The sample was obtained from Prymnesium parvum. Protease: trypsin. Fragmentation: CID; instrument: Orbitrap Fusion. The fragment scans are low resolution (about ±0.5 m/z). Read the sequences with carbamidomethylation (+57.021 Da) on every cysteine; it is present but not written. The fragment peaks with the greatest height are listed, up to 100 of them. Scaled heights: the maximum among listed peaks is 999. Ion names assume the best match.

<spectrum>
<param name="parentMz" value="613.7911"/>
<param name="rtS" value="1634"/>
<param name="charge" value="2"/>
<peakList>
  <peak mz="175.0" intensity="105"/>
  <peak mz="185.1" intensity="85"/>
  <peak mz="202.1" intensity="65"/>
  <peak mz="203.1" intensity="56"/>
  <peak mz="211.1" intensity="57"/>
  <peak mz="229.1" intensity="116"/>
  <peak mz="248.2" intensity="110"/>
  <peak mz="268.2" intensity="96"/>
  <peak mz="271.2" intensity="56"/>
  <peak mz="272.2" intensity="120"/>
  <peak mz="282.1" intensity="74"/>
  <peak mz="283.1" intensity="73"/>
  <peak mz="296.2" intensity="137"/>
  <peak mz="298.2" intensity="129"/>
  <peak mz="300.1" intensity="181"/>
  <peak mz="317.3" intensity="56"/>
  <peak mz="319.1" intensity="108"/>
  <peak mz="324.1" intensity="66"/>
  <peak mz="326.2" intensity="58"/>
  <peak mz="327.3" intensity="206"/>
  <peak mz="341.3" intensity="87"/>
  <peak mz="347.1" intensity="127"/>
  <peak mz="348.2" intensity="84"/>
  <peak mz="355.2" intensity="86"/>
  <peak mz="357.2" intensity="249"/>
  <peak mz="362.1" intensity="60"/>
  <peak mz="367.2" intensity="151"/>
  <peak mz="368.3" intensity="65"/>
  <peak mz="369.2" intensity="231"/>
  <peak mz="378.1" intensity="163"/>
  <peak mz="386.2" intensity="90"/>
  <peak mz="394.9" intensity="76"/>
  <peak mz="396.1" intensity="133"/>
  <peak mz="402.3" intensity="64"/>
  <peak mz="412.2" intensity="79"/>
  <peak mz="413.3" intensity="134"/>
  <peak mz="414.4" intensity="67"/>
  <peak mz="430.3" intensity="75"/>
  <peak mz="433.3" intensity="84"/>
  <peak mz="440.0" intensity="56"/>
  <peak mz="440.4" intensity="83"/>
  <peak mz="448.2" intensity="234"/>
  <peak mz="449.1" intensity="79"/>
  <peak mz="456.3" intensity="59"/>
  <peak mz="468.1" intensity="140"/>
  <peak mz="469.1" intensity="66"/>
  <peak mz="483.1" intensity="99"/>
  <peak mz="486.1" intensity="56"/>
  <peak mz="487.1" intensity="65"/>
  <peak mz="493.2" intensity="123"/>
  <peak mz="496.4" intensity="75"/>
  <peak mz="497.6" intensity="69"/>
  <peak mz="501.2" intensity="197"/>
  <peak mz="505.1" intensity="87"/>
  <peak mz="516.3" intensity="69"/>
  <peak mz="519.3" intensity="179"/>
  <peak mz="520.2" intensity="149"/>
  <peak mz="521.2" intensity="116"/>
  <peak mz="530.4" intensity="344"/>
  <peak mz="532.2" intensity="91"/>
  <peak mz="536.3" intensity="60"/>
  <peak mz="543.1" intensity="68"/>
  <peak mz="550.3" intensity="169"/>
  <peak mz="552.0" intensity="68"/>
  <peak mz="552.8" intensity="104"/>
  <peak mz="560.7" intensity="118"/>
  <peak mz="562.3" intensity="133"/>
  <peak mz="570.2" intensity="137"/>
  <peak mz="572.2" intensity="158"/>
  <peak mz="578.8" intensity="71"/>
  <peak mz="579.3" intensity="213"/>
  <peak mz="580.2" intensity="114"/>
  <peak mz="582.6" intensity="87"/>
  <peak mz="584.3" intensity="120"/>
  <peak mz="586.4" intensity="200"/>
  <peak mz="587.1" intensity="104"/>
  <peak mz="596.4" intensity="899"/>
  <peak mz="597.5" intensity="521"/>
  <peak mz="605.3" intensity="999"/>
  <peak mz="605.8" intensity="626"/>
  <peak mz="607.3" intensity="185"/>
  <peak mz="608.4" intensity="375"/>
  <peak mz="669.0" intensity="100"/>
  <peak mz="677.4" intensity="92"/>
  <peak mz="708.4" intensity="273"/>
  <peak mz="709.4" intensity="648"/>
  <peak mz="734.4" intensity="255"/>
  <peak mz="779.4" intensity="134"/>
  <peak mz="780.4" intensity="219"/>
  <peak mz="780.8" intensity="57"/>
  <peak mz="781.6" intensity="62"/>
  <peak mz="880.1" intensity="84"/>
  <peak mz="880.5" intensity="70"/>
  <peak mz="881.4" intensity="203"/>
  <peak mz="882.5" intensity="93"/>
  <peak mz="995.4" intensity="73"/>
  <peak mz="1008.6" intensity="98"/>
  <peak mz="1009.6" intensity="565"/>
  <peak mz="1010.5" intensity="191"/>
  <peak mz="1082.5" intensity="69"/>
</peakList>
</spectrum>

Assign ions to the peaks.
1009.6 b11, 708.4 y8, 734.4 b8, 448.2 b4, 881.4 b9, 501.2 b5-H2O, 1010.5 b11 13C, 607.3 y7, 519.3 b5, 550.3 y6, 779.4 y9, 347.1 b3, 493.2 y5, 319.1 a3, 1008.6 y11, 882.5 b9 13C, 677.4 b7, 449.1 b4 13C, 430.3 b4-H2O, 880.5 y10, 202.1 b2-NH3

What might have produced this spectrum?
AM[Oxidation]QTATGGFAGAK 0.99

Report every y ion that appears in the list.
y5, y6, y7, y8, y9, y10 and y11.

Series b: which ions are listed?
b3, b4, b5, b7, b8, b9 and b11.

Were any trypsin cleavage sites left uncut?
None.

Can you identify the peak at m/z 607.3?
The m/z 607.3 peak is y7, meaning the last 7 residues (GGFAGAK), charge 1+.